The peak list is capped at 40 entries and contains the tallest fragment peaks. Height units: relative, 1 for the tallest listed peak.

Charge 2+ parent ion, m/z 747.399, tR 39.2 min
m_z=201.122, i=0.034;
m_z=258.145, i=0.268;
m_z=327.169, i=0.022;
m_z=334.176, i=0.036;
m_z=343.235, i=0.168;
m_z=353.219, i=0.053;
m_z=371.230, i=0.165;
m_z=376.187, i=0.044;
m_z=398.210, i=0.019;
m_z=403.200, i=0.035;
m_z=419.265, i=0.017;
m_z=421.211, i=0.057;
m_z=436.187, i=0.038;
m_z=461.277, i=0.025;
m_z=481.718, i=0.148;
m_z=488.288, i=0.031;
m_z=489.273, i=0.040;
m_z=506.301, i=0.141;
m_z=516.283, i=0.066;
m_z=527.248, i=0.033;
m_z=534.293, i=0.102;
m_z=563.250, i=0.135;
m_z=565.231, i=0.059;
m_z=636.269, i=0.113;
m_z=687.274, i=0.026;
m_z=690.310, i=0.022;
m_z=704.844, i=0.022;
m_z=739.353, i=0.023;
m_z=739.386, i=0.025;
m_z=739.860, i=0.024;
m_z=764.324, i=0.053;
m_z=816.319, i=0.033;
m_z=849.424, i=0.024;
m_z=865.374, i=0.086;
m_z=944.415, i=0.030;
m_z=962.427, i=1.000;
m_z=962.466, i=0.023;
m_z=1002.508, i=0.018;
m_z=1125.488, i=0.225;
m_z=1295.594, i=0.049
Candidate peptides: {"LREFVNNEAFVR": "60%"}
Observed mass: 1492.783 Da
Identified fragments: 849.424 = y7+, 1002.508 = b8+
Likely interfering peptide: SLGLYPTQAEC[Carbamidomethyl]EK/2 at m/z 748.36, with 201.122 = b2+, 258.145 = b3+, 371.230 = b4+, 436.187 = y3+, 534.293 = b5+, 565.231 = y4+, 636.269 = y5+, 764.324 = y6+, 865.374 = y7+, 962.427 = y8+, 1125.488 = y9+, 1295.594 = y11+

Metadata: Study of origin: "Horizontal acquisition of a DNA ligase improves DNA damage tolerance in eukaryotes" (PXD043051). This sample is of Adineta vaga origin. Protease for the digest: trypsin. Instrument for these spectra: timsTOF Pro.